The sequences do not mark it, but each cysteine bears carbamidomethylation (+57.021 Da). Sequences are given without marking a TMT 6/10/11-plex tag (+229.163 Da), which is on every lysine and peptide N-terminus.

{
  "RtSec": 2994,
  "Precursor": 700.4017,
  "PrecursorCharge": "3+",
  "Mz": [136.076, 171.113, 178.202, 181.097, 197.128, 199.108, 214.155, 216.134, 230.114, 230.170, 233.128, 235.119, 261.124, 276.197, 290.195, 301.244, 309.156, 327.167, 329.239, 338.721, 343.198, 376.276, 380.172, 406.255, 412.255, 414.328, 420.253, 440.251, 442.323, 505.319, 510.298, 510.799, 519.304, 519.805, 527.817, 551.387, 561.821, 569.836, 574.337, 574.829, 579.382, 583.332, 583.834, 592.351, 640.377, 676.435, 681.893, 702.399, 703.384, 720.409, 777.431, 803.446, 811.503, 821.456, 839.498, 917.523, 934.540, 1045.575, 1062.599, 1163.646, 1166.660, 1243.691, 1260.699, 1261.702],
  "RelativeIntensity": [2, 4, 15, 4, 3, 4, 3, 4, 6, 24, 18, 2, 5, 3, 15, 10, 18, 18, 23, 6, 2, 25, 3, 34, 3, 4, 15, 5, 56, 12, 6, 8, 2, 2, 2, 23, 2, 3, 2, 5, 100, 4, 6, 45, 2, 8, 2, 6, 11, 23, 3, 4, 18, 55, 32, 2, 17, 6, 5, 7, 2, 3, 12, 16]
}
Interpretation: VLHPYPTQITQSEK
Estimated probability: 0.99
Elemental formula: C90[13C]8H157N21[15N]2O27
Theoretical neutral mass: 2098.1828 Da
Precursor mass error: +0.2 ppm
Cleavages seen: 13 of 13
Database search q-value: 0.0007
Protein: Dolichyl-diphosphooligosaccharide--protein glycosyltransferase subunit 1 (Rpn1, Q91YQ5)
Position in protein: 139-152
Neutral mass: 2098.183 Da
Order taken from the database: none
Ions assigned: y_1 (376.28) | y_2 (505.32) | y_3 (592.35) | y_4 (720.41) | y_5 (821.46) | y_6 (934.54) | y_7 (1062.60) | y_8 (1163.65) | y_9 (1260.70) | b_1 (329.24) | b_2 (442.32) | b_3 (579.38) | b_3++ (290.20) | b_4 (676.44) | b_4++ (338.72) | b_5 (839.50) | b_5++ (420.25) | b_7++ (519.30) | b_8++ (583.33) | y_3-H2O (574.34) | y_4-H2O (702.40) | y_4-NH3 (703.38) | y_5-H2O (803.45) | y_7-NH3 (1045.58) | b_7-H2O++ (510.30) | a_1 (301.24) | a_2 (414.33) | a_3 (551.39) | a_5 (811.50) | internal PT-CO (171.11) | internal PT-H2O (181.10) | internal PT (199.11) | internal TQ (230.11) | internal PY-CO (233.13) | internal HP (235.12) | internal PY (261.12) | internal PTQ-H2O (309.16) | internal PTQ (327.17) | internal TQI (343.20) | internal PTQI (440.25) | imm. Y (136.08) | tag ion (230.17) | b_7++ isotope (519.81) | y_9 isotope (1261.70)

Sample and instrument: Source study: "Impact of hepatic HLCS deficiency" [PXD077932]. Sampled organism(s): Mus musculus. The protein sample was treated with trypsin for digestion. MS/MS on Orbitrap Fusion Lumos, fragmentation by HCD.